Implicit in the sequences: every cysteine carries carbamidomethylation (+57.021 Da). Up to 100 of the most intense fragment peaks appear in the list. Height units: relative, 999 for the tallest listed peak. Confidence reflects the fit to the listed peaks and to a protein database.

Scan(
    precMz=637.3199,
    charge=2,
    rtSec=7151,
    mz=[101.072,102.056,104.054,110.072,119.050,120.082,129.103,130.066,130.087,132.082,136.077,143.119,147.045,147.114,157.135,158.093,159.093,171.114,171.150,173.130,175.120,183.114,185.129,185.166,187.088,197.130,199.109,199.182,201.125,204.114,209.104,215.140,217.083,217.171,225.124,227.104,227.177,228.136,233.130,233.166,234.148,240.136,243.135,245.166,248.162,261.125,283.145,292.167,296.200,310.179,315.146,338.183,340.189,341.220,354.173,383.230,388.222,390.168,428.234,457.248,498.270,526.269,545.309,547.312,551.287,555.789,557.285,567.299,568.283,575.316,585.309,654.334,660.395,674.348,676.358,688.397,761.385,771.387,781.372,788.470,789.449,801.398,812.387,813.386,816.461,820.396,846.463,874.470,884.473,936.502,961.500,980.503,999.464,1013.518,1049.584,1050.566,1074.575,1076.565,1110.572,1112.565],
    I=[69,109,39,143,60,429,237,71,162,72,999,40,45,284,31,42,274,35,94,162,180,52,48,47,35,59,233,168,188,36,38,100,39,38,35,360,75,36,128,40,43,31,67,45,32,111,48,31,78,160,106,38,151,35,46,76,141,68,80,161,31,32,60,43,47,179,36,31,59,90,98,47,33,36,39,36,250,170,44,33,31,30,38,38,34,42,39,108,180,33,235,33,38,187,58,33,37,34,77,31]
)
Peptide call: YPELWQFYK
Confidence: 99%
Modifications: none; Chemical formula: C65H84N12O15; Monoisotopic mass: 1272.6179 Da; Error: +5.8 ppm; Protein: Rnr22p (RNR22, A0A1D8PI17); Position in protein: 88-96
Peaks accounted for:
| m/z | ion |
|---|---|
| 101.07 | imm. Q |
| 102.06 | imm. E |
| 120.08 | imm. F |
| 129.10 | y1-H2O |
| 130.09 | y1-NH3 |
| 136.08 | imm. Y |
| 147.11 | y1 |
| 159.09 | imm. W |
| 233.13 | a2 |
| 261.13 | b2 |
| 292.17 | y2-H2O |
| 310.18 | y2 |
| 340.19 | int. PEL |
| 390.17 | b3 |
| 428.23 | int. LWQ |
| 457.25 | y3 |
| 526.27 | int. PELW |
| 555.79 | y8++ |
| 567.30 | y4-H2O |
| 568.28 | y4-NH3 |
| 585.31 | y4 |
| 654.33 | int. PELWQ |
| 771.39 | y5 |
| 801.40 | int. PELWQF |
| 884.47 | y6 |
| 1013.52 | y7 |
| 1110.57 | y8 |
Likely also present: LSISISEAEVAR, charge 2, m/z 637.85; its peaks: y1 175.12, b2 201.13, y5 545.31, y6 674.35, y7 761.39, y8 874.47, y9 961.50

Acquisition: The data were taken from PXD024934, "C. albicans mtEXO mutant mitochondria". The sample originates from Candida albicans. Conditions of this sample: material: isolated mitochondria; extract: FASP trypsin digest. Proteins were digested with trypsin. Instrument = LTQ Orbitrap Elite; fragmentation = HCD.